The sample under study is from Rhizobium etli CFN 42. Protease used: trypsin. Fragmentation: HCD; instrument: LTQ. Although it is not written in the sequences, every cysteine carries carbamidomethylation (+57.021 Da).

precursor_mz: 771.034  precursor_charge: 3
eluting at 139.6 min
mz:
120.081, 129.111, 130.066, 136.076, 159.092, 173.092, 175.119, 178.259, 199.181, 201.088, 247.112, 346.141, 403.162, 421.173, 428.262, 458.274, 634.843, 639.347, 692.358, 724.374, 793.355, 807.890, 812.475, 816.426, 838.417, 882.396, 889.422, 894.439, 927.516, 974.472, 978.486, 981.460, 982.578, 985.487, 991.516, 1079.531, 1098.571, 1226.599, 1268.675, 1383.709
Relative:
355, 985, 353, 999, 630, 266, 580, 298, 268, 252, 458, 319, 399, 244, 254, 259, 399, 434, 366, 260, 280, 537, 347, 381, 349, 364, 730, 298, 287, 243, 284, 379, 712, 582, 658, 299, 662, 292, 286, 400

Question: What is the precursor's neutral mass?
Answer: 2310.080 Da. Working: subtract the proton mass 1.00728 from the m/z, then multiply by 3.

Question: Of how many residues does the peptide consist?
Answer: Residue count: 20.

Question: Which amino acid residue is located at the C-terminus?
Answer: It is arginine (R).

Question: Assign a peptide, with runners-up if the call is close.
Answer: EAYGIYACN(deam)GILFNHESPVR
Certainty: almost certain

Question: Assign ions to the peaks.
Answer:
175.119	y(1)
458.274	y(4)
724.374	y(6)
838.417	y(7)
985.487	y(8)
1098.571	y(9)
1268.675	y(11)
634.843	y(11)(2+)
1383.709	y(12)
692.358	y(12)(2+)
807.890	y(14)(2+)
889.422	y(15)(2+)
974.472	y(17)(2+)
201.088	b(2)
421.173	b(4)
346.141	b(3)-18
403.162	b(4)-18
173.092	a(2)
120.081	immonium F
136.076	immonium Y

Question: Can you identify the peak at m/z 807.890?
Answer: The peak at m/z 807.890 is the ion y(14)(2+), which here means the last 14 residues (ACNGILFNHESPVR), charge 2+.

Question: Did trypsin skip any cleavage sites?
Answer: Zero.

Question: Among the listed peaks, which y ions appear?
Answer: y1, y4, y6, y7, y8, y9, y11, y12, y14, y15 and y17.